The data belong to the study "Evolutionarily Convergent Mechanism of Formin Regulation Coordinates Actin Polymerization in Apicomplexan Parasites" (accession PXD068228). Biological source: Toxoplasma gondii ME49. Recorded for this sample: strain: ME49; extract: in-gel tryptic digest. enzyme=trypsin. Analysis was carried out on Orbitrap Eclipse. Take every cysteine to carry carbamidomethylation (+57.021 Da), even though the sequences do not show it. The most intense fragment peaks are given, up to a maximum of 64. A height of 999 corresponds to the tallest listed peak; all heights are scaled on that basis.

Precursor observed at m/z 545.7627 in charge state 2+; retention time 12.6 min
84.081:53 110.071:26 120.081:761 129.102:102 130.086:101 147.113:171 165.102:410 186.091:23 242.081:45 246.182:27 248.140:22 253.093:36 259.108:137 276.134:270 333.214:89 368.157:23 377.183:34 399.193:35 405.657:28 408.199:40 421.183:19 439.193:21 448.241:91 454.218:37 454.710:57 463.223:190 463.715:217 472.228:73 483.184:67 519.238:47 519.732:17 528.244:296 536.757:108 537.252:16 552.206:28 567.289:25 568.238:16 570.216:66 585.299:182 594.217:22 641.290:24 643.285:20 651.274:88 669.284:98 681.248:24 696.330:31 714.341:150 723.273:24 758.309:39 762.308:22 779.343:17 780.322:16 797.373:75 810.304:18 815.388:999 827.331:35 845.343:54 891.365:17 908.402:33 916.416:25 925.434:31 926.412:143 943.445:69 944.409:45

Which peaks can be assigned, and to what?
147.113 is y1 +K, 246.182 is y2 +V, 333.214 is y3 +S, 448.241 is y4 +D, 585.299 is y5 +H, 714.341 is y6 +E, 815.388 is y7 +T, 408.199 is y7^2+, 943.445 is y8 +Q, 472.228 is y8^2+, 276.134 is b2 +FQ, 377.183 is b3 +T, 643.285 is b5 +EH, 758.309 is b6 +D, 845.343 is b7 +S, 944.409 is b8 +V, 129.102 is y1-18, 130.086 is y1-17, 567.289 is y5-18, 696.330 is y6-18, 797.373 is y7-18, 399.193 is y7-18^2+, 925.434 is y8-18, 463.223 is y8-18^2+, 463.715 is y8-17^2+, 259.108 is b2-17, 827.331 is b7-18, 248.140 is a2, 916.416 is a8, 536.757 is precursor-18^2+, 537.252 is precursor-17^2+, 253.093 is int. HD, 368.157 is int. TEH, 439.193 is int. HDSV, 483.184 is int. TEHD, 84.081 is K-17 immonium, 110.071 is H immonium, 120.081 is F immonium

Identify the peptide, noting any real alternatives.
#1 FQTEHDSVK: secure